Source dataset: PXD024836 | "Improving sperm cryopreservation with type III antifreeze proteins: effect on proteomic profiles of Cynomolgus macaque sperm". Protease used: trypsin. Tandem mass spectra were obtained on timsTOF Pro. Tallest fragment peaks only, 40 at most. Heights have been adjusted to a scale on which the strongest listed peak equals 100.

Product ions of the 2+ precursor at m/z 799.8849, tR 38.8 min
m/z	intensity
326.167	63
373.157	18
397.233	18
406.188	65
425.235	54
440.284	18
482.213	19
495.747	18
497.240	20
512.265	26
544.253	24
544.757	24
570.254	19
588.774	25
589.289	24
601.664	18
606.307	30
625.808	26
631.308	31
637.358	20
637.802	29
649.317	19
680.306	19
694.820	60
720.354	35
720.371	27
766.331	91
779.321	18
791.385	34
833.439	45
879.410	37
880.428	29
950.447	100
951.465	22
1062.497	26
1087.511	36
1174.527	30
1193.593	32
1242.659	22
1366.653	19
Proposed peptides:
* PLDVSHAIC(+57.02)SIGDSK	99%
Mods: carbamidomethylation on C9 | Precursor mass error: -13.6 ppm | Intensity explained: 71% | Bond coverage: 10 of 14 | Measured neutral mass: 1597.755 Da | Stretches of unproven order: P1-L2, S10-I11, D13-K15
Peak assignments: 326.167 (b3); 406.188 (y4); 425.235 (b4); 482.213 (HAIC(+57.02) internal); 497.240 (b9++); 512.265 (b5); 544.253 (y10++); 544.757 (y10++ iso1); 606.307 (y6); 625.808 (b12++); 631.308 (b6-H2O); 649.317 (b6); 694.820 (y13++); 720.371 (b7); 766.331 (y7); 791.385 (p-NH3++); 833.439 (b8); 879.410 (y8); 950.447 (y9); 1062.497 (b10-H2O); 1087.511 (y10); 1174.527 (y11); 1193.593 (b11)